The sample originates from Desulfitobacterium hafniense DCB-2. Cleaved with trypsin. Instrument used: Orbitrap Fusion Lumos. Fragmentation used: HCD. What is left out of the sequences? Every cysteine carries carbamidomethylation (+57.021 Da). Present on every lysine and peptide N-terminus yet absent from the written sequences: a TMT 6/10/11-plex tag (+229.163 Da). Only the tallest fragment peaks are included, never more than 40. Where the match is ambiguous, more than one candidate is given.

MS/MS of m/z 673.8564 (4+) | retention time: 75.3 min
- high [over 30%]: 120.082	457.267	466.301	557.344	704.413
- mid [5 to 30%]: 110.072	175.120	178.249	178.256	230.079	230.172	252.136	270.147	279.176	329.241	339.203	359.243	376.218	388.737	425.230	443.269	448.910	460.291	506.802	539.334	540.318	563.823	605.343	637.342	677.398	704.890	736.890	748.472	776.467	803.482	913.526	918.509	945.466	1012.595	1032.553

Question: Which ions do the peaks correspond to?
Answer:
110.07,imm H
120.08,imm F
175.12,y1
230.08,internal-ND
230.17,whole tag
252.14,internal-PTA-H2O
270.15,internal-PTA
279.18,y5²⁺
329.24,b1
339.20,b4²⁺
359.24,y3
376.22,b8³⁺
388.74,b5²⁺
425.23,b9³⁺
448.91,b10³⁺
457.27,b6²⁺
460.29,y4
466.30,b2
506.80,b7²⁺
539.33,y5-H2O
540.32,y5-NH3
557.34,y5
563.82,b8²⁺
637.34,b9²⁺
677.40,b4
704.41,y6
736.89,b11²⁺
748.47,a5
776.47,b5
803.48,y7
913.53,b6
918.51,y8
945.47,b15²⁺
1012.60,b7
1032.55,y9

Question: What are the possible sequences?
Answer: {"VHPNVHVNM(ox)AQSTNDVFPTAIR": 0.99}

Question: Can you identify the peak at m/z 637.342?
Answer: m/z 637.342 = b9²⁺; the first 9 residues (VHPNVHVNM), charge 2+.